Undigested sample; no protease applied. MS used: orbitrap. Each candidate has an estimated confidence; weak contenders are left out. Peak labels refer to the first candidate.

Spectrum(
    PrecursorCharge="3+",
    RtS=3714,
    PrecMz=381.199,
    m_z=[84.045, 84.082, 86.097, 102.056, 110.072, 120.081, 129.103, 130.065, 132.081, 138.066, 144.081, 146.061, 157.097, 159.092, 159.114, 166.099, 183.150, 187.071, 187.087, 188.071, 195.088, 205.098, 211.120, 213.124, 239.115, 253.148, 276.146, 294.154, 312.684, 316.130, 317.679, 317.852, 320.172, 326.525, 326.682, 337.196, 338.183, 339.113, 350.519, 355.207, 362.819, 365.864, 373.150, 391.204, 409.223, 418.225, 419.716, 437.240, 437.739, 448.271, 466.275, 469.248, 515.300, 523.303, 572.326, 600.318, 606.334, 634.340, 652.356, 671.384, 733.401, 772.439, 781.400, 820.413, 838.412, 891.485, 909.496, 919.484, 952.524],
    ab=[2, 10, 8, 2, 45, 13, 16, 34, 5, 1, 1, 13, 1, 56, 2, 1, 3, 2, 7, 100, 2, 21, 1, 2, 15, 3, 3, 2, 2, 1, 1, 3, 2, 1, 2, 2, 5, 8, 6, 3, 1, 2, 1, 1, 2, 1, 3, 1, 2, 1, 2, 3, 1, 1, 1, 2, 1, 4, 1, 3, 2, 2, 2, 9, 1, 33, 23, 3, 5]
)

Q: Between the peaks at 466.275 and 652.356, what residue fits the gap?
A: A residue mass of 186.079, that of tryptophan (W), matches the observed gap of 186.081.

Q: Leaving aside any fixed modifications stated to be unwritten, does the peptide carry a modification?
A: The answer is no.

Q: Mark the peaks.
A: 84.05 [Imm-E-H2O] | 84.08 [Imm-K-NH3] | 102.06 [Imm-E] | 110.07 [Imm-H] | 159.09 [Imm-W] | 187.09 [y(1)-H2O] | 205.10 [y(1)] | 211.12 [a(2)] | 239.12 [b(2)] | 317.68 [b(5)-H2O 2+] | 320.17 [b(3)-H2O] | 326.68 [b(5) 2+] | 338.18 [b(3)] | 373.15 [int WEG] | 391.20 [b(6) 2+] | 419.72 [b(7) 2+] | 448.27 [b(4)-H2O] | 466.28 [b(4)] | 469.25 [b(8) 2+] | 515.30 [int TVKW] | 634.34 [b(5)-H2O] | 652.36 [b(5)] | 781.40 [b(6)] | 820.41 [b(7)-H2O] | 838.41 [b(7)] | 919.48 [b(8)-H2O]

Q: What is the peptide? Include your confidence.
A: HTVKWEGVW (99%)

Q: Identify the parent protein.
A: Sorting and assembly machinery component 50 homolog (SAMM50, Q9Y512), residues 224 to 232.

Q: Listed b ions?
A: b2, b3, b4, b5, b6, b7 and b8.

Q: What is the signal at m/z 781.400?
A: m/z 781.400 corresponds to b(6), i.e. the first 6 residues (HTVKWE), charge 1+.

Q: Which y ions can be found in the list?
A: y1.